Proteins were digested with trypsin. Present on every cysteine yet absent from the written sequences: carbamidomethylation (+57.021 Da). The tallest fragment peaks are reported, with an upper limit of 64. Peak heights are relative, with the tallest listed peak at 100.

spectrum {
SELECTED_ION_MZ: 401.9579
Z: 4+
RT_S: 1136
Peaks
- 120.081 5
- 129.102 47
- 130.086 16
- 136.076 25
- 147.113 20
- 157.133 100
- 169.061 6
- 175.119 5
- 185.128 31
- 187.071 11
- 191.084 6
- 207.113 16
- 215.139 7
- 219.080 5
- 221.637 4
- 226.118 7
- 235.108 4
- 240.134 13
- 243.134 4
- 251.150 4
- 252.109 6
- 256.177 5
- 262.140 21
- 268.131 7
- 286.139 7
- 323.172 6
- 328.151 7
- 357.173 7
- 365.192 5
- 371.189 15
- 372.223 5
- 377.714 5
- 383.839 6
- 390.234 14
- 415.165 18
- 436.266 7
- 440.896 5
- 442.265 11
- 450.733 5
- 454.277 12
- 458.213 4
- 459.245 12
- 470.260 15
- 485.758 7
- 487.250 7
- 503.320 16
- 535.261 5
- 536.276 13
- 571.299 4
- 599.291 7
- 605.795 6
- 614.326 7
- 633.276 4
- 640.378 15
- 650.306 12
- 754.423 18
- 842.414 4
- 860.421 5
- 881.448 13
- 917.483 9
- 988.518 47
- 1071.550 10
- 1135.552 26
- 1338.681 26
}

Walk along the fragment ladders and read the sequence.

Neutral mass 1603.802 Da (precursor m/z 401.9579, 4+).

y series, read from the C-terminus, starting from water plus a proton (19.018):
y1 147.113: +128.095 = K
y2 262.140: +115.027 = D
y3 390.234: +128.094 = K
y4 503.320: +113.086 = L/I
y5 640.378: +137.058 = H
y6 754.423: +114.045 = N
y7 917.483: +163.060 = Y
y8 988.518: +71.035 = A
y9 1135.552: +147.034 = M(+15.99)
Interval from the last y ion to the full peptide (MH+): 469.26 = a stretch that the mass alone does not identify

b series | from N-terminus | start H+ (1.007):
b2 185.128: +184.121 = possibly A + L/I (order not shown)
b? 371.189: +186.061 = possibly W, or A + D, or E + G (order not shown)
b? 470.260: +99.071 = V

Partial sequence: (184.121 Da)(186.061 Da)VM(ox)AYNHLKDK. L is written for L/I.

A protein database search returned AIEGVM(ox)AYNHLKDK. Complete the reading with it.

Gap 184.121 -> AI (184.121)
Gap 186.061 -> EG (186.064)
Peptide mass: 1603.803 Da (calculated).

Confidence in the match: 0.99
Peak assignments: 157.133 -> a2 | 988.518 -> y8 | 129.102 -> y1-H2O | 185.128 -> b2 | 1135.552 -> y9 | 136.076 -> immonium Y | 262.140 -> y2 | 147.113 -> y1 | 754.423 -> y6 | 130.086 -> y1-NH3 | 207.113 -> int(AY-CO) | 503.320 -> y4 | 640.378 -> y5 | 470.260 -> b5 | 371.189 -> b4 | 390.234 -> y3 | 459.245 -> y7++ | 442.265 -> a5 | 187.071 -> int(EG) | 917.483 -> y7 | 599.291 -> b6-H2O | 485.758 -> y8-H2O++ | 286.139 -> int(EGV) | 215.139 -> int(IE-CO) | 268.131 -> int(EGV-H2O) | 169.061 -> int(EG-H2O) | 252.109 -> int(NH) | 191.084 -> int(M(ox)A-CO) | 365.192 -> int(NHL) | 377.714 -> y6++ | 372.223 -> y3-H2O | 219.080 -> int(M(ox)A) | 450.733 -> y7-NH3++ | 243.134 -> int(IE) | 235.108 -> int(AY) | 251.150 -> int(HL)